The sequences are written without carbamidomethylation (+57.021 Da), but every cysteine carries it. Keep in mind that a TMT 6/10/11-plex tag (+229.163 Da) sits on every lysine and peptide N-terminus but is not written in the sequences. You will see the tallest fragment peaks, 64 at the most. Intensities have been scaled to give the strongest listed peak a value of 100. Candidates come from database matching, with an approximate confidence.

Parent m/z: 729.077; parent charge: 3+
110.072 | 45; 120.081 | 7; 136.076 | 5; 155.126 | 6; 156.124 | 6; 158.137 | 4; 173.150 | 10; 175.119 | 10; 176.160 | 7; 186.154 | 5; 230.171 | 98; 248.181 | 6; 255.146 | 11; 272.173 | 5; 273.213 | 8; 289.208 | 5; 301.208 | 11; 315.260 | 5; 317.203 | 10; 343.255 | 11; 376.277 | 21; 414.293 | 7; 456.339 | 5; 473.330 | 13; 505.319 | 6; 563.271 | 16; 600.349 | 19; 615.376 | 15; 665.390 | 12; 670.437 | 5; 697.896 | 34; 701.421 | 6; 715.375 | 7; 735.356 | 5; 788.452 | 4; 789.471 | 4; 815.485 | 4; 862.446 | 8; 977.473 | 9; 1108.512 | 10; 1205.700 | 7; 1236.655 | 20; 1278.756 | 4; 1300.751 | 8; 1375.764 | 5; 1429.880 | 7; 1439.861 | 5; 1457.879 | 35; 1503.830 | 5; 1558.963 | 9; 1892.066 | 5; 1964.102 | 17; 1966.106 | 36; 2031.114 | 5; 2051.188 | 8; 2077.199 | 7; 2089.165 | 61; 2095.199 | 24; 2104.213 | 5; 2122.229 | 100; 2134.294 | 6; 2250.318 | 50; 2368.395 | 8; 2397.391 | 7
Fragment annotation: 376.28 [y(1)]; 505.32 [y(2)]; 317.20 [b(1)]; 563.27 [b(3)]; 735.36 [b(5)]; 1205.70 [b(7)]; 815.49 [y(5)-CH4SO]; 1558.96 [y(10)-CH4SO]; 1503.83 [b(10)-CH4SO]; 289.21 [a(1)]; 230.17 [intact tag]
Proposed sequence: SMDATLKTM[Oxidation]NLEK - 90%
Modifications: oxidation on M9 | Chemical formula: C85[13C]12H168N19[15N]3O29S2 | Calculated monoisotopic mass: 2184.2103 Da | Share of listed intensity explained: 20% | From protein: Charged multivesicular body protein 1b (CHMP1B, Q7LBR1) | Residues: 98-110 | Taxon: Homo sapiens | Observed mass: 2184.209 Da

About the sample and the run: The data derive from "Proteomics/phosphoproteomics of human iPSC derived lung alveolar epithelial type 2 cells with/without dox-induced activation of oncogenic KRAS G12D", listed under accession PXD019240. The material is from Homo sapiens. Sample conditions: strain: iPSC line with NKX2-1 GFP and SFTPC tdTomato reporters; material: iPSC-derived alveolar epithelial type 2 cells; genotype: doxycycline-inducible KRAS G12D in AAVS1; extract: whole proteome; tmt mix: doxycycline vs vehicle. The enzyme used for digestion was trypsin. Instrument for these spectra: Q Exactive HF-X. The software merged each recognised isotope cluster into one peak at charge 1.